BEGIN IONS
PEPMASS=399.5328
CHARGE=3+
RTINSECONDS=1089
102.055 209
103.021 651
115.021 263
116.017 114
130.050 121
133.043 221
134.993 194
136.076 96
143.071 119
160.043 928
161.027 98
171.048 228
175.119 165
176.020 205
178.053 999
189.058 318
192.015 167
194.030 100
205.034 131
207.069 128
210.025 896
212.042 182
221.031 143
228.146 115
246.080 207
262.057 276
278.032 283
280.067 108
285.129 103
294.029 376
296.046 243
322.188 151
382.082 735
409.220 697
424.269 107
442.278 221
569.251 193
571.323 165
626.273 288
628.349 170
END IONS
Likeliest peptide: ARLTEGC[Carbamidomethyl]SFR 99%
Modified residues: carbamidomethylation on C7; Elemental formula: C49H81N17O16S; Theoretical neutral mass: 1195.5768 Da; Error: -0.2 ppm; Share of listed intensity explained: 25%; Backbone bonds with an ion: 7 of 9
Fragment ions:
  409.22 y3+
  626.27 y5+
  442.28 b4+
  133.04 immonium C(cam)
  102.06 immonium E
  569.25 y4+
  628.35 b6+
  175.12 y1+
  571.32 b5+
  322.19 y2+
  228.15 b2+
  424.27 b4-H2O+
  285.13 y4++

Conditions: Species of origin: Homo sapiens. Conditions of this sample: genotype: PCSK1 and PCSK2 double knockout. Enzyme used for proteolysis: trypsin. Which instrument? Orbitrap Exploris 480.